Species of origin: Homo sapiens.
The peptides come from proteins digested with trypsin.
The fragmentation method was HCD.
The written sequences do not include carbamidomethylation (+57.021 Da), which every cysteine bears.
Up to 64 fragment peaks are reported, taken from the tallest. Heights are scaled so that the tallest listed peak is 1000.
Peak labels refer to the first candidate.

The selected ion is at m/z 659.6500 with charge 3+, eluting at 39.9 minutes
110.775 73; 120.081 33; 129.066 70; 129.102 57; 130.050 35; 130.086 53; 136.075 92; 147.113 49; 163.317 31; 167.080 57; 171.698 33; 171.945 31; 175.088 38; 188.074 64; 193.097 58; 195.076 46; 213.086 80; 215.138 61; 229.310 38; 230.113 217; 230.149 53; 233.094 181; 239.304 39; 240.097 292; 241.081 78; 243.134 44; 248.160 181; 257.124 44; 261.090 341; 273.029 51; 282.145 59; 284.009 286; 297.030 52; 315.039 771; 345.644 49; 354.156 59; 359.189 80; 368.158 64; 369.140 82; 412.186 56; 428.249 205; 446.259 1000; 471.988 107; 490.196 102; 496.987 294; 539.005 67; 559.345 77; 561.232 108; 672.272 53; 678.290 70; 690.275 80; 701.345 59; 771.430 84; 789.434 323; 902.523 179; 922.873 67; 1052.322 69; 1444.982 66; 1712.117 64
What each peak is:
* 147.113 = y1
* 248.160 = y2
* 446.259 = y4
* 559.345 = y5
* 789.434 = y7
* 902.523 = y8
* 261.090 = b2
* 490.196 = b4
* 561.232 = b5
* 690.275 = b6
* 129.102 = y1-H2O
* 130.086 = y1-NH3
* 230.149 = y2-H2O
* 428.249 = y4-H2O
* 771.430 = y7-H2O
* 233.094 = a2
* 215.138 = int(TL)
* 230.113 = int(TQ)
* 243.134 = int(EL)
* 257.124 = int(QQ)
Possible sequences:
1) METQAEQQELETLPTTK	0.99
Modified residues: none
Calculated monoisotopic mass: 1975.9408 Da
Error: -6.4 ppm
Intensity explained: 48%
Bond coverage: 10 of 16
From protein: Beta-crystallin A3 (CRYBA1, P05813)
Observed mass: 1975.928 Da